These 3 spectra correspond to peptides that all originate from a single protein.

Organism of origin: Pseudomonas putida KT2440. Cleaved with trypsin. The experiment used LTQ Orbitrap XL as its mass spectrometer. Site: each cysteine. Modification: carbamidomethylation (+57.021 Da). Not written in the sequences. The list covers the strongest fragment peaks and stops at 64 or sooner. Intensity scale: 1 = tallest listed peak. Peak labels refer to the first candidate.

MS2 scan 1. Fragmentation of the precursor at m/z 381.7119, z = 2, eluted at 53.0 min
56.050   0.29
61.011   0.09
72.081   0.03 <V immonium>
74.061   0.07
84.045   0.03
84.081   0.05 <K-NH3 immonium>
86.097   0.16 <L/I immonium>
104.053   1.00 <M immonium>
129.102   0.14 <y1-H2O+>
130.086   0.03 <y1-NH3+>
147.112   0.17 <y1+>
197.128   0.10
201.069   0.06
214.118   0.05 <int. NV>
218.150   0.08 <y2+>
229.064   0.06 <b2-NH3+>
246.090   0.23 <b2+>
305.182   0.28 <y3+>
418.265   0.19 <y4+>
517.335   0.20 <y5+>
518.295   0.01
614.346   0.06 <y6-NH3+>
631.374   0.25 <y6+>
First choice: MNVISAK
Reliability: very strong, 99%
Other contenders: -

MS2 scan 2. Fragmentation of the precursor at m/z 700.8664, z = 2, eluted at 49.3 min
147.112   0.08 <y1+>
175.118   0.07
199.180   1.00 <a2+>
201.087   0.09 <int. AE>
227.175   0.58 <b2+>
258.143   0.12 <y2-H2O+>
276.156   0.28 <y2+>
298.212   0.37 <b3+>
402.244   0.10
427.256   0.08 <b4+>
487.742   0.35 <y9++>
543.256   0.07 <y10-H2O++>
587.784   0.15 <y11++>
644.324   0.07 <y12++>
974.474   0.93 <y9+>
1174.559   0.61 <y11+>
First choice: LIAEPTDKAADEK
Reliability: very strong, 99%
Other contenders: -

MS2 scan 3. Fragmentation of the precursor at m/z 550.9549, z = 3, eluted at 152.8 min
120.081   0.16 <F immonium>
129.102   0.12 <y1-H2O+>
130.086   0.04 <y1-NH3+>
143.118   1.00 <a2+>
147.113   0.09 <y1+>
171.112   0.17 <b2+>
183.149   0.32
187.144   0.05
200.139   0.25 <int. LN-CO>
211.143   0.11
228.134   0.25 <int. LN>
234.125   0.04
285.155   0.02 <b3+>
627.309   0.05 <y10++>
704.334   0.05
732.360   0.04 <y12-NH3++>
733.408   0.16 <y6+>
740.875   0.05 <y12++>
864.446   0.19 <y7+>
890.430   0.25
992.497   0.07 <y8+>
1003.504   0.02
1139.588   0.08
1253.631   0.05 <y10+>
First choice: GLNLNFQMSEELKK
Reliability: very strong, 99%
Other contenders: -

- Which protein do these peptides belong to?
  Glutamate / aspartate ABC transporter-periplasmic binding protein (gltI, Q88NY2).

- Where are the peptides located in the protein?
  MNVISAK (179-185), GLNLNFQMSEELKK (278-291), LIAEPTDKAADEK (292-304).

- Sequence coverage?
  covered=34; length=306 residues; coverage=11%